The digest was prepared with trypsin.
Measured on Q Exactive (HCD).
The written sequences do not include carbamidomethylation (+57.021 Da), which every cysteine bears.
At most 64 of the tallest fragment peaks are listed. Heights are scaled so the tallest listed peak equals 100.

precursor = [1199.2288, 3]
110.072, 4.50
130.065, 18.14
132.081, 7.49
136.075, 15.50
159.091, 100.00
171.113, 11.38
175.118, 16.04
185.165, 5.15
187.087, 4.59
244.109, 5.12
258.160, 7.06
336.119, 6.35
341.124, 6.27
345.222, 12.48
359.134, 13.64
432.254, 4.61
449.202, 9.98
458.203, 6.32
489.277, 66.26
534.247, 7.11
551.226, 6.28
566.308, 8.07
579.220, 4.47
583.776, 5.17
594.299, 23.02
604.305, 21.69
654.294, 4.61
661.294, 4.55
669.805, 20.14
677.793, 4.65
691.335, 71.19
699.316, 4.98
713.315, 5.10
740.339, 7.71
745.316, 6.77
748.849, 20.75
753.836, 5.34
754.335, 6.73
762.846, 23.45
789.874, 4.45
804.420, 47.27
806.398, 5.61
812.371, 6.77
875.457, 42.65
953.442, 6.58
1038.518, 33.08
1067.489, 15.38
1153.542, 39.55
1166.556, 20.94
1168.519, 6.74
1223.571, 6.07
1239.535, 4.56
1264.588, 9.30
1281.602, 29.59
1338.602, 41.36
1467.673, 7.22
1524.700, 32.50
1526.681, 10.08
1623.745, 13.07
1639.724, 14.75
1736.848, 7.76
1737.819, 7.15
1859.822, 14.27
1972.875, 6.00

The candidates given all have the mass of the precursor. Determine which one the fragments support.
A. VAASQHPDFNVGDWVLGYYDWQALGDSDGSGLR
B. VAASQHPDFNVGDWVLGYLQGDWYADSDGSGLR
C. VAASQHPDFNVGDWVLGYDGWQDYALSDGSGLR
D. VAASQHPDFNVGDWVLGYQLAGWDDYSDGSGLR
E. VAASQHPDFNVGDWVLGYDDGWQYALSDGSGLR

C, VAASQHPDFNVGDWVLGYDGWQDYALSDGSGLR.

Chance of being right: 0.99
Matched peaks: 175.118: y1 +R, 345.222: y3 +GL, 432.254: y4 +S, 489.277: y5 +G, 604.305: y6 +D, 691.335: y7 +S, 804.420: y8 +L, 875.457: y9 +A, 1038.518: y10 +Y, 1153.542: y11 +D, 1281.602: y12 +Q, 1467.673: y13 +W, 1639.724: y15 +DG, 1859.822: y17 +GY, 1972.875: y18 +L, 171.113: b2 +VA, 594.299: b6, 953.442: b9 +PDF, 1067.489: b10 +N, 534.247: b10^2+, 1166.556: b11 +V, 583.776: b11^2+, 1223.571: b12 +G, 1338.602: b13 +D, 669.805: b13^2+, 1524.700: b14 +W, 762.846: b14^2+, 1623.745: b15 +V, 812.371: b15^2+, 1736.848: b16 +L, 1264.588: y12-NH3, 661.294: b13-NH3^2+, 753.836: b14-H2O^2+, 754.335: b14-NH3^2+, 244.109: internal GW, 336.119: internal GYD, 359.134: internal GDW, 449.202: internal LGYD, 458.203: internal VGDW, 110.072: H immonium, 136.075: Y immonium, 159.091: W immonium